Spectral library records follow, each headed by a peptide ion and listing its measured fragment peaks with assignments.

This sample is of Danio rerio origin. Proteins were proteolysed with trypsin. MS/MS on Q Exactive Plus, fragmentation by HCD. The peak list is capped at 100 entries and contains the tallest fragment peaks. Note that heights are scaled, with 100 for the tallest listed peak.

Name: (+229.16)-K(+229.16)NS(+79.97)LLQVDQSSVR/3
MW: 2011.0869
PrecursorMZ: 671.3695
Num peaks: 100
101.0708 2 immonium Q
102.0549 5
104.0526 3
110.0711 6
112.0866 2 immonium R-NH3
120.0803 2
136.0753 2
155.1253 2
158.0916 3 y1-NH3
173.1488 3
175.1182 14 y1
176.1590 2
230.1692 19 whole tag
248.1796 13
270.0684 2
280.2186 3
286.0817 5
294.2159 4 b1++
337.2396 2
351.2375 5 b2++
351.7306 2
359.2109 3
376.2739 7
385.2459 3
385.7479 21 b3-H3PO4++
394.7532 3
399.1105 2
401.1076 3
428.2924 8
434.7359 2 b3++
437.2969 3
442.2898 12 b4-H3PO4++
446.2430 4
448.2476 2 y4
451.2950 3
484.8341 4
498.8322 6 b5-H3PO4++
507.8376 3
530.1500 5
530.2453 2
533.8232 3
542.2332 4
547.8194 3 b5++
548.8624 2
559.3260 4
562.8607 9 b6-H3PO4++
571.8665 3
576.3073 15 y5
585.6453 3
588.5454 3
594.2176 4
594.5513 11
598.3453 2
598.5897 2
599.6489 3
599.7491 2
611.3134 2
611.6491 10
611.8482 5 b6++
612.3948 2 b7-H3PO4++
621.5377 2
632.2275 2
632.3619 3
632.7022 7
634.7581 2
637.8970 6
638.0278 2
638.2320 18
638.3746 13
638.7074 100 prec-H3PO4+++
644.2331 2
644.3782 5
644.7107 35
661.3809 2 b7++
665.3623 4 prec-H2O+++
678.9129 3
688.3665 5
691.3337 6 y6
691.7706 5
692.2728 6
718.8953 3 b8++
777.4470 2 b10-H3PO4++
790.4017 7 y7
813.8085 2
814.3069 5
817.4116 3
823.3115 2
829.2213 2
869.9795 2
870.9905 3
871.3195 5
878.5016 2
878.9952 11
887.9979 3
918.4591 7 y8
936.8411 2
945.3519 4
945.8521 11
1031.5431 5 y9
1144.6262 4 y10
Match probability: 99%